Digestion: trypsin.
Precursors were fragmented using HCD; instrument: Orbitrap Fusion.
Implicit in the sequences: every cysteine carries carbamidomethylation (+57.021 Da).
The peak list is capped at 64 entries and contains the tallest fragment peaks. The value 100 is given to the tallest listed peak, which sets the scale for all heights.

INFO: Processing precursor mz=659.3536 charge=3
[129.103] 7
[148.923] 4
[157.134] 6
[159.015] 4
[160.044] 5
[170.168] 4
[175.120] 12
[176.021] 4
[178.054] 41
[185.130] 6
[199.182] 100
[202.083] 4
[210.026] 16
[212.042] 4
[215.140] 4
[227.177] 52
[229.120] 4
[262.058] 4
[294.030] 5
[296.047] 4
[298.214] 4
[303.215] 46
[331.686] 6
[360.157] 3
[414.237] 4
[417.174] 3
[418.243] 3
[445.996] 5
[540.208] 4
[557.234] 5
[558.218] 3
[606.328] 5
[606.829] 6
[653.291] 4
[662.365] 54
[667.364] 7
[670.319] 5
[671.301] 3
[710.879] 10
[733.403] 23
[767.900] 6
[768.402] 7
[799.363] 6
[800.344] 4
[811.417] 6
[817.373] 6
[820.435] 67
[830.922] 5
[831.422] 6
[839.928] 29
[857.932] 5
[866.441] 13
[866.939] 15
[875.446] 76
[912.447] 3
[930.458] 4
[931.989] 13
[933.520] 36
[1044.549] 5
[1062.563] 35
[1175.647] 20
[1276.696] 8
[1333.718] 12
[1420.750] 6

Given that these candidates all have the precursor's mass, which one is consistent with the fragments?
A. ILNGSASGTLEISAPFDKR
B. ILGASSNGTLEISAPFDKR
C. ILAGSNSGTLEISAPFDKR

Answer: C

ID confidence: 0.99
Peaks accounted for:
175.120: y(1)+
303.215: y(2)+
418.243: y(3)+
662.365: y(5)+
331.686: y(5)++
733.403: y(6)+
820.435: y(7)+
933.520: y(8)+
1062.563: y(9)+
1175.647: y(10)+
1276.696: y(11)+
1333.718: y(12)+
667.364: y(12)++
1420.750: y(13)+
710.879: y(13)++
767.900: y(14)++
811.417: y(15)++
839.928: y(16)++
875.446: y(17)++
931.989: y(18)++
227.177: b(2)+
298.214: b(3)+
1044.549: y(9)-H2O+
830.922: y(16)-H2O++
831.422: y(16)-NH3++
866.441: y(17)-H2O++
866.939: y(17)-NH3++
199.182: a(2)+
157.134: LA-CO internal
185.130: LA internal
202.083: SN internal
215.140: TL internal
360.157: PFD internal
768.402: y(14)++ iso1